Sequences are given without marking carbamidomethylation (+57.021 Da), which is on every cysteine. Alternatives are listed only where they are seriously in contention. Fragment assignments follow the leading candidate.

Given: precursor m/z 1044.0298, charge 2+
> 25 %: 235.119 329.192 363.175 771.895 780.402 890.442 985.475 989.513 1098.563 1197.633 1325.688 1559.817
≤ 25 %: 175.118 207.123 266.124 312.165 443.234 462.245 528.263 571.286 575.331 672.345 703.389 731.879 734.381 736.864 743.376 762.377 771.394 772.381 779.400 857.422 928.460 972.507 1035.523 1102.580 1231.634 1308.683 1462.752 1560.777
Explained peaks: y1 (175.118), y3 (329.192), y4 (443.234), y5 (571.286), y6 (672.345), y7 (743.376), y8 (857.422), y9 (928.460), y10 (985.475), y11 (1098.563), y12 (1197.633), y13 (1325.688), y14 (1462.752), y14(2+) (731.879), y15 (1559.817), y15(2+) (780.402), b5 (528.263), b7 (762.377), b8 (890.442), b9 (989.513), b10 (1102.580), y3-NH3 (312.165), y13-NH3 (1308.683), y15-H2O(2+) (771.394), y15-NH3(2+) (771.895), a7 (734.381), prec-NH3(2+) (1035.523), internal PH-CO (207.123), internal PH (235.119), internal HQ (266.124), internal PHQ (363.175), internal PHQV (462.245), internal PHQVL (575.331)
ID: LGIEDPHQVLGANATQNPGR
Match confidence: 99%
Mods: none | Molecular formula: C88H143N29O30 | Precursor mass error: -5.0 ppm | Protein match: DnaJ domain protein (SPO2850, Q5LPJ8) | Protein positions: 115-134 | Organism: Ruegeria pomeroyi | Measured neutral mass: 2086.045 Da

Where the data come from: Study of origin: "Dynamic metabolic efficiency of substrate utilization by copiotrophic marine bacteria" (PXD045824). The study covers Alteromonas macleodii and Ruegeria pomeroyi DSS-3. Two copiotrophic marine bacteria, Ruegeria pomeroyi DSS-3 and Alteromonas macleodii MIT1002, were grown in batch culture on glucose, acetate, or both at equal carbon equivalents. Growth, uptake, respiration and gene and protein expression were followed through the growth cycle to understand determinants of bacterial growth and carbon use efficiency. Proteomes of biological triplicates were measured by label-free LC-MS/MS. Digest: trypsin. Instrument for these spectra: Orbitrap Fusion.